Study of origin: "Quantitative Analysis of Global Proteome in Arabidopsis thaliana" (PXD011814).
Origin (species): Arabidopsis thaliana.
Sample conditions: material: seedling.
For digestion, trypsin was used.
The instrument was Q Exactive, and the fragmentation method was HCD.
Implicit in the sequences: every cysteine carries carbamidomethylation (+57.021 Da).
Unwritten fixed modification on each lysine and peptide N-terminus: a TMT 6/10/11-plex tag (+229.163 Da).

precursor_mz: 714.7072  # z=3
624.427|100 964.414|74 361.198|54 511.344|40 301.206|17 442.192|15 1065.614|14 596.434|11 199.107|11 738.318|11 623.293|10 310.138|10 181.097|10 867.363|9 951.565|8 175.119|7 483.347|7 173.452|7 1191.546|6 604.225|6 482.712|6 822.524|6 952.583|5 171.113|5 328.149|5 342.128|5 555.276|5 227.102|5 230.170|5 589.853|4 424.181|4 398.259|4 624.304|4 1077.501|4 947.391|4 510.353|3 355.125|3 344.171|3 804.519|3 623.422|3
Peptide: APILPTENLPEDFDWR 0.99
Modifications: only the fixed ones
Elemental formula: C96[13C]4H149N22[15N]O29
Monoisotopic mass: 2141.0996 Da
Precursor error: +0.1 ppm
Backbone bonds with an ion: 13 of 15
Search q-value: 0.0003
Neutral mass: 2141.100 Da
Stretches of unproven order: P5-T6, F13-D14
Peaks accounted for: 175.12 y1; 361.20 y2; 623.29 y4; 738.32 y5; 867.36 y6; 964.41 y7; 482.71 y7++; 1077.50 y8; 1191.55 y9; 301.21 b1; 398.26 b2; 511.34 b3; 624.43 b4; 822.52 b6; 951.57 b7; 1065.61 b8; 344.17 y2-NH3; 947.39 y7-NH3; 804.52 b6-H2O; 483.35 a3; 596.43 a4; 171.11 internal PT-CO; 181.10 internal PT-H2O; 199.11 internal PT; 227.10 internal PE; 310.14 internal PTE-H2O; 328.15 internal PTE; 342.13 internal PED; 442.19 internal PTEN; 555.28 internal PTENL; 604.23 internal PEDFD; 230.17 whole tag